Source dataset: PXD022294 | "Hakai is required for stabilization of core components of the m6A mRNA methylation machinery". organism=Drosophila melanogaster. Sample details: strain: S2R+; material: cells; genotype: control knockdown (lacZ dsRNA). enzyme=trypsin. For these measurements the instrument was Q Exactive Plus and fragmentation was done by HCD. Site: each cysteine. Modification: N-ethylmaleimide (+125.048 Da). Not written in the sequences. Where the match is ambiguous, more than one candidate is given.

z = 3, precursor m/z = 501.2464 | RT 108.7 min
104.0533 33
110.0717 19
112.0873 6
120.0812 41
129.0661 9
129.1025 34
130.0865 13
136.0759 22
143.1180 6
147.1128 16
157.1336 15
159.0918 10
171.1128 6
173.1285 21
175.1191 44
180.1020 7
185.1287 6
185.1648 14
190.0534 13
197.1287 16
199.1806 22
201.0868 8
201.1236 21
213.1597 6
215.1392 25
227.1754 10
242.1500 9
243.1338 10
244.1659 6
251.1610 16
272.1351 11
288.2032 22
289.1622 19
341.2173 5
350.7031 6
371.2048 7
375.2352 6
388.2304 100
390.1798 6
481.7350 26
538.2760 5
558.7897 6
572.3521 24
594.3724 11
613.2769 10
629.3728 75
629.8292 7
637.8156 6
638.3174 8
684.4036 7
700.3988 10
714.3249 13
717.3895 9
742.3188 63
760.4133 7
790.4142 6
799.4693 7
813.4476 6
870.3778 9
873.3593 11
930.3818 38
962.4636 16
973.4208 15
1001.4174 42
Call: LRDCEMGAIVNR
Match confidence: secure
Alternative assignments: n/a
Chemical formula: C61H104N20O20S2
Calculated monoisotopic mass: 1500.7177 Da
Error: -0.2 ppm
Measured neutral mass: 1500.717 Da
Stretches of unproven order: L1-C4
Identified fragments: imm M (104.0533) | imm R-NH3 (112.0873) | GA internal (129.0661) | AI-CO internal (157.1336) | y1+ (175.1191) | AI internal (185.1287) | IV-CO internal (185.1648) | IV internal (213.1597) | GAI internal (242.1500) | y4++ (251.1610) | y2-NH3+ (272.1351) | y2+ (289.1622) | GAIV internal (341.2173) | y3-NH3+ (371.2048) | y3+ (388.2304) | y5+ (572.3521) | b4+ (613.2769) | y6+ (629.3728) | a5+ (714.3249) | b5+ (742.3188) | y7+ (760.4133) | b6+ (873.3593) | b7+ (930.3818) | a8+ (973.4208) | b8+ (1001.4174)